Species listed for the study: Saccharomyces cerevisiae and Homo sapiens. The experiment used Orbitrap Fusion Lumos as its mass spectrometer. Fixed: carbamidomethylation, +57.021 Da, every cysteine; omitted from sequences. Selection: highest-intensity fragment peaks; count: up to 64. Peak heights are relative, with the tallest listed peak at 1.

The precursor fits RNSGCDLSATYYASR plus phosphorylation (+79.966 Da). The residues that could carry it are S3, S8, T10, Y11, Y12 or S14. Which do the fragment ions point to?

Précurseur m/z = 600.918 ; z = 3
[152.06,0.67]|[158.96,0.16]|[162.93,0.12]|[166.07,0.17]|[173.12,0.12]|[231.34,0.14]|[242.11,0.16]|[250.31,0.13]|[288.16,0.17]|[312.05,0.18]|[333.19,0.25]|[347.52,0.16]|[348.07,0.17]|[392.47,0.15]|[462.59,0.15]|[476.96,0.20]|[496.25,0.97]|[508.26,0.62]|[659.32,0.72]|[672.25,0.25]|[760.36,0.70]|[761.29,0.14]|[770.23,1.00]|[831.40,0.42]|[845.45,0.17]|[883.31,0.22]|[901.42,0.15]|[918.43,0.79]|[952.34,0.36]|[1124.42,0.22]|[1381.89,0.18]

RNS[+79.9663]GCDLSATYYASR, modified at S3. A fit to b6 at 770.23, b7 at 883.31 and y8 at 918.43 is obtained with S3 and not with S8. The ions y6 at 760.36, b6 at 770.23 and y8 at 918.43 fit S3 and not T10. The ion evidence from y5 at 659.32, b6 at 770.23 and y8 at 918.43 matches a modified S3 and not a modification on Y11.

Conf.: 99%
Marked peaks: y3 = 333.19, y4 = 496.25, y5 = 659.32, b6-98 = 672.25, y6 = 760.36, b6 = 770.23, y7 = 831.40, b7 = 883.31, y8 = 918.43, b8-18 = 952.34, b10-18 = 1124.42